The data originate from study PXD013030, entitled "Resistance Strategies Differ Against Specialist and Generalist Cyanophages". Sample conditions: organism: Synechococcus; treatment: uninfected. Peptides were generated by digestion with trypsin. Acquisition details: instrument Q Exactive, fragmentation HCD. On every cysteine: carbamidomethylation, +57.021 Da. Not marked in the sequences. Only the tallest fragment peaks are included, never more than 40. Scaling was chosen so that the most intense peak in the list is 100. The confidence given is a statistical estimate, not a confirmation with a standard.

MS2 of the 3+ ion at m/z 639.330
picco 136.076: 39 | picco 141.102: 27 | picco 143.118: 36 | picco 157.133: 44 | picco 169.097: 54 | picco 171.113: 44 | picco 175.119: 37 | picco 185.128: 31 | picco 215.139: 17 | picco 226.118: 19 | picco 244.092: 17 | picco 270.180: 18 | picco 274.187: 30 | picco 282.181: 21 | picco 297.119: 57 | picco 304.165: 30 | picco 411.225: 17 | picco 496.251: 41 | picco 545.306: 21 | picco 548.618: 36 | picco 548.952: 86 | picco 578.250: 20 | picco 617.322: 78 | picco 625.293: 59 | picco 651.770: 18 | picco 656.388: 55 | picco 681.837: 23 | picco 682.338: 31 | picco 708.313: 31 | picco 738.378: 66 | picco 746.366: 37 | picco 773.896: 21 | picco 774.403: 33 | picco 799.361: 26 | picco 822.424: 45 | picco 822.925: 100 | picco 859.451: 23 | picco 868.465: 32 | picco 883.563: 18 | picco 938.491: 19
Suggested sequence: ALDQALAM(+15.99)LNLEGN(+0.98)GLAGK (uncertain)
Peak identities: 617.322 is y7 | 157.133 is a2 | 746.366 is y8 | 185.128 is b2 | 859.451 is y9